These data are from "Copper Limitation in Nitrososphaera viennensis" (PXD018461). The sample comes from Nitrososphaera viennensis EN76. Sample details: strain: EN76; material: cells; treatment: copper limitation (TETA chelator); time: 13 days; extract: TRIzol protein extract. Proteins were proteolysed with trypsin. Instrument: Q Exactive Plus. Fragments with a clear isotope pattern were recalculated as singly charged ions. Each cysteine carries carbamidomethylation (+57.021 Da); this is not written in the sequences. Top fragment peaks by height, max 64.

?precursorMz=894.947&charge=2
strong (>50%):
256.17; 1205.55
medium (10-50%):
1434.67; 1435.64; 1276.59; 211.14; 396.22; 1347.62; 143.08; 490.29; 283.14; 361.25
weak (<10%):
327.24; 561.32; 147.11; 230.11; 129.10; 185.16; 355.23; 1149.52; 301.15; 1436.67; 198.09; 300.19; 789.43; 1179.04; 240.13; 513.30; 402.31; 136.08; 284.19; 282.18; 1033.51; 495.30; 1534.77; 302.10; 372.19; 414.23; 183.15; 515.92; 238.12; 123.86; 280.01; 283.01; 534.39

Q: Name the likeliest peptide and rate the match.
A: AALVSAAGDEDDLAETIK
Posterior probability: 99%

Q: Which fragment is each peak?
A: 256.17 b3 | 1205.55 y11 | 1434.67 y14 | 1276.59 y12 | 1347.62 y13 | 143.08 b2 | 490.29 y4 | 361.25 y3 | 327.24 a4 | 561.32 y5 | 147.11 y1 | 230.11 SAA internal | 129.10 y1-H2O | 355.23 b4 | 300.19 LVS internal | 789.43 y7 | 513.30 b6 | 284.19 ALV internal | 282.18 LVS-H2O internal | 1033.51 y9 | 495.30 b6-H2O | 302.10 GDE internal

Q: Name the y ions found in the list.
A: y1, y3, y4, y5, y7, y9, y11, y12, y13 and y14.

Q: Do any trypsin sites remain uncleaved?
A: No.

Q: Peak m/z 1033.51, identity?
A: At m/z 1033.51: y9, corresponding to the last 9 residues (EDDLAETIK), charge 1+.